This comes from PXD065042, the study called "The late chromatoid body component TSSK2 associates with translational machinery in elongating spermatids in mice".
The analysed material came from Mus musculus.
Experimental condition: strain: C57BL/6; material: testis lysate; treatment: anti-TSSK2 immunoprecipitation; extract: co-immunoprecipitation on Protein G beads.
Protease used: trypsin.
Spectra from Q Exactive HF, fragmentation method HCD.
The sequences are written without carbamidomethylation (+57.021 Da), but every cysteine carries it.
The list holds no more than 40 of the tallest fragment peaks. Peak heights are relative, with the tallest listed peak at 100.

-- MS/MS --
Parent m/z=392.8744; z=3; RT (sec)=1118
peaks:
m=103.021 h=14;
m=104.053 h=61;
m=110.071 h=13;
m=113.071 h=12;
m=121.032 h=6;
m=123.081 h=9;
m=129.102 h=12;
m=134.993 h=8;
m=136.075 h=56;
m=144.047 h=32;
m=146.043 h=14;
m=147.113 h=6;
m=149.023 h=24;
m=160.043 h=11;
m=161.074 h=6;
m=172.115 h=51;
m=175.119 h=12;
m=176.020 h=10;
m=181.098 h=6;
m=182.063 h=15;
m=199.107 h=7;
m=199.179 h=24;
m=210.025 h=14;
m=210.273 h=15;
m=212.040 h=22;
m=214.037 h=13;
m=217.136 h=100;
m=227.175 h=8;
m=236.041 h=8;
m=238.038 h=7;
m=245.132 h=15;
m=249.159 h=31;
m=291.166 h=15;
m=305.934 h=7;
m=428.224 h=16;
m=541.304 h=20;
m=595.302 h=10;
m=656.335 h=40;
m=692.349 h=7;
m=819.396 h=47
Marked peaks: 104.05 (immonium M), 110.07 (immonium H), 129.10 (y1-H2O), 136.08 (immonium Y), 147.11 (y1), 199.18 (internal II-CO), 217.14 (a2), 227.18 (internal II), 245.13 (b2), 291.17 (y3), 428.22 (y4), 541.30 (y5), 656.34 (y6), 819.40 (y7)
Interpretation: MIIYDLHGSK (99%)
PTMs: none; Elemental formula: C53H85N13O15S; Theoretical neutral mass: 1175.6009 Da; Explained intensity: 54%